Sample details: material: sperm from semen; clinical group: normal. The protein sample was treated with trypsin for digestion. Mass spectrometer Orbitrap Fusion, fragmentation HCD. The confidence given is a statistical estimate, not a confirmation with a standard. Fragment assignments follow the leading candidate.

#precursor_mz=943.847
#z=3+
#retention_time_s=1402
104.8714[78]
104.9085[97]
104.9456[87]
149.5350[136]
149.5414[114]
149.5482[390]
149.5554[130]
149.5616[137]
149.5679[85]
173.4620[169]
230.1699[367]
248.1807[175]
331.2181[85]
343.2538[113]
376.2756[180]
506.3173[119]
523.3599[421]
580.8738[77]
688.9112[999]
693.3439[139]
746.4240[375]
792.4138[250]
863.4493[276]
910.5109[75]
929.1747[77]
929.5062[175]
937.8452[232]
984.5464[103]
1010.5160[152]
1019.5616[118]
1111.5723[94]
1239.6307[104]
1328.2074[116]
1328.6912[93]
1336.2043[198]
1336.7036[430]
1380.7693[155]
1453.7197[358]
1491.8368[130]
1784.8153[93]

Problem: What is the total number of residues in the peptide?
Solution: Residues: 20.

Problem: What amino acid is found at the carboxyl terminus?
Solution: K (lysine).

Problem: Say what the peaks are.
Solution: 376.2756 -> y1 +K(+229.16); 523.3599 -> y6^2; 580.8738 -> y7^2 +D; 688.9112 -> y9^2 +SE; 1491.8368 -> y10 +N(+0.98); 746.4240 -> y10^2; 910.5109 -> y13^2 +TQV; 1019.5616 -> y15^2 +AF; 331.2181 -> b1 +(+229.16)-T; 693.3439 -> b4 +C(+57.02)TT; 792.4138 -> b5 +V; 863.4493 -> b6 +A; 1010.5160 -> b7 +F; 1111.5723 -> b8 +T; 1239.6307 -> b9 +Q; 1453.7197 -> b11 +VN(+0.98); 1784.8153 -> b14 +SED; 937.8452 -> precursor-H2O^3; 230.1699 -> intact tag

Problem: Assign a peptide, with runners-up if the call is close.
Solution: (+229.16)-TC(+57.02)TTVAFTQVN(+0.98)SEDK(+229.16)GALAK(+229.16) - 99%

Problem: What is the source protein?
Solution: Large ribosomal subunit protein eL8 (RPL7A, P62424), residues 198 to 217.

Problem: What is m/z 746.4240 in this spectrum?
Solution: That's y10^2 at m/z 746.4240, in other words the last 10 residues (NSEDKGALAK), charge 2+.

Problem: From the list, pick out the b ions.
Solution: b1, b4, b5, b6, b7, b8, b9, b11 and b14.

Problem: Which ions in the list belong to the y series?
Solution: y1, y6, y7, y9, y10, y13 and y15.